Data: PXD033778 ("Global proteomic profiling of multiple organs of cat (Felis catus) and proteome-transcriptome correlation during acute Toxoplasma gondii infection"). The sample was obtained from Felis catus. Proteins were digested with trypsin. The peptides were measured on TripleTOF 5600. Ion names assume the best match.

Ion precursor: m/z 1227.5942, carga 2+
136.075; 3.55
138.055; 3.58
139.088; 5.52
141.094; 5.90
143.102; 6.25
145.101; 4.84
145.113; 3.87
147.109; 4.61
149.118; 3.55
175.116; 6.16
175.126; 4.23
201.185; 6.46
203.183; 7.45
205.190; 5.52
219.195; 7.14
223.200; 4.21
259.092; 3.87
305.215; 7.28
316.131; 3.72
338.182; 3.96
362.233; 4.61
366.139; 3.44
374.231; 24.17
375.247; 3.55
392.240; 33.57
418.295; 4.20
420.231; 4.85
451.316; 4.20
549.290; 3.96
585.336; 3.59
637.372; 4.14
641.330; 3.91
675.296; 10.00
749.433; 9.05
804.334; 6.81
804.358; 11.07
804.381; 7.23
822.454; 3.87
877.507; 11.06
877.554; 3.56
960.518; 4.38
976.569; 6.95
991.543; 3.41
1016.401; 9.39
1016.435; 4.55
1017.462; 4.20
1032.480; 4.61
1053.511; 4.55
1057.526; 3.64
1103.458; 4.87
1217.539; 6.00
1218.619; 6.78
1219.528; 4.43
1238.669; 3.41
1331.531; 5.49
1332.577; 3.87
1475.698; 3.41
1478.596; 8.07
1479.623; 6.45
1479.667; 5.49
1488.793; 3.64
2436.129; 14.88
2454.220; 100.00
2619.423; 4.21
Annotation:
* 175.116 = y1 +R
* 338.182 = y2 +Y
* 675.296 = y5 +SSY
* 804.358 = y6 +E
* 1016.435 = y8 +PD
* 1103.458 = y9 +S
* 1331.531 = y11 +NN
* 1478.596 = y12 +F
* 392.240 = b1 +(itraq8)-S
* 749.433 = b4 +PFL
* 877.507 = b5 +Q
* 976.569 = b6 +V
* 585.336 = int. PFLQV
* 136.075 = immonium Y
Interpretation: (itraq8)-SPFLQVFNNSPDESSYYR
Match probability: 0.99
Monoisotopic mass: 2453.1806 Da
Cleavages seen: 11 of 17
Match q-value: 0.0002
Precursor neutral mass: 2453.174 Da